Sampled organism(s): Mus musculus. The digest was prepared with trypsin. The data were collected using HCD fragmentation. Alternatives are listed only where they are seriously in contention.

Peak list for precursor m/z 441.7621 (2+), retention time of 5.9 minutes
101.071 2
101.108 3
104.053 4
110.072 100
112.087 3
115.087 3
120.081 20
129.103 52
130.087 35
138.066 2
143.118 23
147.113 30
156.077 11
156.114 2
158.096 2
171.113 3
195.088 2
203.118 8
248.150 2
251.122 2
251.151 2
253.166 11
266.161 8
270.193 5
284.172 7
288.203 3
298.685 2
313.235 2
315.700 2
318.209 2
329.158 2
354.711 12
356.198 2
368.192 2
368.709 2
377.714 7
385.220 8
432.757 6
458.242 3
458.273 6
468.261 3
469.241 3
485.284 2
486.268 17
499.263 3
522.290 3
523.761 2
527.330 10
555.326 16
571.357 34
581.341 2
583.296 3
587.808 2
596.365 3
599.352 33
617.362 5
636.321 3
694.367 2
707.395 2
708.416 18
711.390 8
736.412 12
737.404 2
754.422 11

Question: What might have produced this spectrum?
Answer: LRDTLHK - very high, 99%

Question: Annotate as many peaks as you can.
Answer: imm K (101.108), imm H (110.072), imm R-17 (112.087), y1-18 (129.103), y1-17 (130.087), y1 (147.113), internal LH (251.151), b2-17 (253.166), y2-18 (266.161), b2 (270.193), y2 (284.172), b3-17 (368.192), b6^2 (368.709), b3 (385.220), precursor-18^2 (432.757), a4 (458.273), b4-18 (468.261), b4-17 (469.241), b4 (486.268), a5 (571.357), b5-18 (581.341), b5 (599.352), a6 (708.416), b6 (736.412)

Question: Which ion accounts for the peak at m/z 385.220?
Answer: m/z 385.220 is labelled b3, which refers to the first 3 residues (LRD), charge 1+.

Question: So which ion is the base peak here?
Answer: The identity of the m/z 110.072 peak is imm H: the immonium ion of histidine.

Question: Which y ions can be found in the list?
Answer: y1 and y2.

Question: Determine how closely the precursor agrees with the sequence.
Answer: Using the theoretical m/z of 441.7614, one obtains an error of +1.5 ppm.